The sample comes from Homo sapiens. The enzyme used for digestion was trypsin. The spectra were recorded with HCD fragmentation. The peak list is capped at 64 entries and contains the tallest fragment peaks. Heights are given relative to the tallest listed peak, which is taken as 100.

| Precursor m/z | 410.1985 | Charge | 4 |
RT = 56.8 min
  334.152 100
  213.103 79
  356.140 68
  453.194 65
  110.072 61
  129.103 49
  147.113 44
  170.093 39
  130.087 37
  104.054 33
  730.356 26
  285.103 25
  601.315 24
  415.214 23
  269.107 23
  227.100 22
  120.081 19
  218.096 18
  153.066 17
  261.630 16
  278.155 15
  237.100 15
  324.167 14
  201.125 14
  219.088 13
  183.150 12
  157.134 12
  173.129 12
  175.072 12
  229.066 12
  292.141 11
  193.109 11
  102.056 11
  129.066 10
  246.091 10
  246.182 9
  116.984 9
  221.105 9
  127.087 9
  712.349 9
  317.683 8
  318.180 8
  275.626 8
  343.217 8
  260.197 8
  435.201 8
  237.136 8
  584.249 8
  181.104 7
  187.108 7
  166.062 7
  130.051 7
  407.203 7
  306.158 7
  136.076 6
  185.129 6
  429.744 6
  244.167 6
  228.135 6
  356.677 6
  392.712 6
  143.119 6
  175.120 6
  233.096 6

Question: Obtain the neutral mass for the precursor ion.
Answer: The calculation (m/z − 1.00728) × 4 returns 1636.765 Da.

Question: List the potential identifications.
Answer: M[Oxidation]HAPPINMESVHMK 98%

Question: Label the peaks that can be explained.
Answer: 102.056 is Imm-E; 104.054 is Imm-M; 110.072 is Imm-H; 129.103 is y1-H2O; 130.087 is y1-NH3; 147.113 is y1; 187.108 is int. SV; 218.096 is b4-H2O^2; 221.105 is b2-CH4SO; 227.100 is b4^2; 228.135 is int. IN; 237.136 is int. VH; 246.091 is int. NM; 269.107 is int. HM; 275.626 is b5^2; 278.155 is y2; 285.103 is b2; 292.141 is b3-CH4SO; 306.158 is int. HAP; 324.167 is int. SVH; 356.140 is b3; 356.677 is y6-H2O^2; 415.214 is y3; 453.194 is b4; 601.315 is y5; 712.349 is y6-H2O; 730.356 is y6

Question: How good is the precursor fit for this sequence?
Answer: +7.6 ppm, based on a calculated m/z of 410.1954.

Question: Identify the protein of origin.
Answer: Coatomer subunit delta (ARCN1, P48444), residues 264 to 277.

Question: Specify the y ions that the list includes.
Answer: y1, y2, y3, y5 and y6.